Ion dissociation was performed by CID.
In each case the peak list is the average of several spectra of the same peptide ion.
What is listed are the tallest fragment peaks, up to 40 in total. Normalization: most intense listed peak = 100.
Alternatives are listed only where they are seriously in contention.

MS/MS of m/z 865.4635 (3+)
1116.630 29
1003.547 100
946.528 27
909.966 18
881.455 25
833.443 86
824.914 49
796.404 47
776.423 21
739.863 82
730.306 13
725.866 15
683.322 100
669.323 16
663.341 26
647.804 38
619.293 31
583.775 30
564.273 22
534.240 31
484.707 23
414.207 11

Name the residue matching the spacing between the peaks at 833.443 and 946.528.
For a gap of 113.085, the match is leucine or isoleucine (L/I), with residue mass 113.084.

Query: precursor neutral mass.
Neutral mass: 2593.369 Da; formula: (m/z − 1.00728) × 3.

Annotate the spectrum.
414.21,b(3)
484.71,b(8)(2+)
534.24,b(9)(2+)
564.27,y(5)
583.78,b(10)(2+)
619.29,b(11)(2+)
647.80,b(12)(2+)
663.34,y(6)
683.32,b(13)(2+)
730.31,b(6)
739.86,b(14)(2+)
776.42,y(7)
796.40,b(15)(2+)
824.91,b(16)(2+)
833.44,y(8)
881.46,b(17)(2+)
909.97,b(18)(2+)
946.53,y(9)
1003.55,y(10)
1116.63,y(11)

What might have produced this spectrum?
YLHSNDTHVVAGALLGIGIVTC[Carbamidomethyl]GVK
Conf.: 99%

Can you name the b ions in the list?
b3, b6, b8, b9, b10, b11, b12, b13, b14, b15, b16, b17 and b18.

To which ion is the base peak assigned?
m/z 683.322: b(13)(2+), the first 13 residues (YLHSNDTHVVAGA), charge 2+.